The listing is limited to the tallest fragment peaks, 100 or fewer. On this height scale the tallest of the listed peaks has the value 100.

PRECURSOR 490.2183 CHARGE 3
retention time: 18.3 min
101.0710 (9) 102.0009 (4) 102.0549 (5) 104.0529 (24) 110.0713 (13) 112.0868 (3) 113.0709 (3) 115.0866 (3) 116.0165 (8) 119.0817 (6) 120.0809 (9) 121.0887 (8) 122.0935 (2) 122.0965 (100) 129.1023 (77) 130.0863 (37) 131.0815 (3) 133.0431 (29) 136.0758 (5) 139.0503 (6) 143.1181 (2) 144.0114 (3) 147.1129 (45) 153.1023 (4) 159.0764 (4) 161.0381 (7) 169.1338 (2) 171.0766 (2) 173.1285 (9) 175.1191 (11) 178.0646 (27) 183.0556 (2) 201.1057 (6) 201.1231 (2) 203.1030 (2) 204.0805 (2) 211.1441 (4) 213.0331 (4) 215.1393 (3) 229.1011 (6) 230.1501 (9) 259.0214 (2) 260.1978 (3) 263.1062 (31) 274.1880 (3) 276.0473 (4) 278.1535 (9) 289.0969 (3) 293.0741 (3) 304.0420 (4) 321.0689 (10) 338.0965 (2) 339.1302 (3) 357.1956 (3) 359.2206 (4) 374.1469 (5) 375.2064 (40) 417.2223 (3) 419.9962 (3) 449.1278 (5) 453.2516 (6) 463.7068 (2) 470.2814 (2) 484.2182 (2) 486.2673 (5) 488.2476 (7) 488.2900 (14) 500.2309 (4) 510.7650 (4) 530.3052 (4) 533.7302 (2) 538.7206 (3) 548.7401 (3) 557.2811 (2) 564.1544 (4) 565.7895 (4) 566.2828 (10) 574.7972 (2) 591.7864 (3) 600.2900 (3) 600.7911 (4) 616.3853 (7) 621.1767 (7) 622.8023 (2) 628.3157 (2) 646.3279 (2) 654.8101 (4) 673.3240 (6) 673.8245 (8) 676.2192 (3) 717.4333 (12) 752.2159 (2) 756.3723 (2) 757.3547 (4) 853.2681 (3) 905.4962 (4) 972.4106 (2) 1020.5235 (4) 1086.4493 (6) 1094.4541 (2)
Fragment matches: 101.0710 [Imm-Q] | 104.0529 [Imm-M] | 129.1023 [y1-18] | 130.0863 [y1-17] | 133.0431 [a1] | 147.1129 [y1] | 278.1535 [y2] | 293.0741 [a2] | 321.0689 [b2] | 357.1956 [y3-18] | 359.2206 [y6^2+] | 375.2064 [y3] | 449.1278 [b3] | 453.2516 [y8^2+] | 470.2814 [y4-18] | 484.2182 [prec-18^3+] | 488.2900 [y4] | 510.7650 [y9^2+] | 538.7206 [b9-18^2+] | 564.1544 [b4] | 565.7895 [y10-18^2+] | 566.2828 [y10-17^2+] | 574.7972 [y10^2+] | 616.3853 [y5] | 621.1767 [b5] | 654.8101 [y11^2+] | 717.4333 [y6] | 752.2159 [b6] | 853.2681 [b7] | 905.4962 [y8] | 1020.5235 [y9] | 1094.4541 [b9]
Likeliest peptide: C[Carbamidomethyl]C[Carbamidomethyl]QDGMTKLPMK (very high, 99%)
Mods: carbamidomethylation on C1 and carbamidomethylation on C2
Elemental formula: C58H101N17O19S4
Theoretical neutral mass: 1467.6342 Da
Precursor mass error: -0.8 ppm
Backbone bonds with an ion: 11 of 11
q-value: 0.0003
Precursor neutral mass: 1467.633 Da

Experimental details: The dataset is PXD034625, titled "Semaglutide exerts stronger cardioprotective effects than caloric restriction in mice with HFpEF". The biological material was derived from Mus musculus. The sample: material: blood plasma. Proteolysis was carried out with trypsin. Fragmentation by HCD.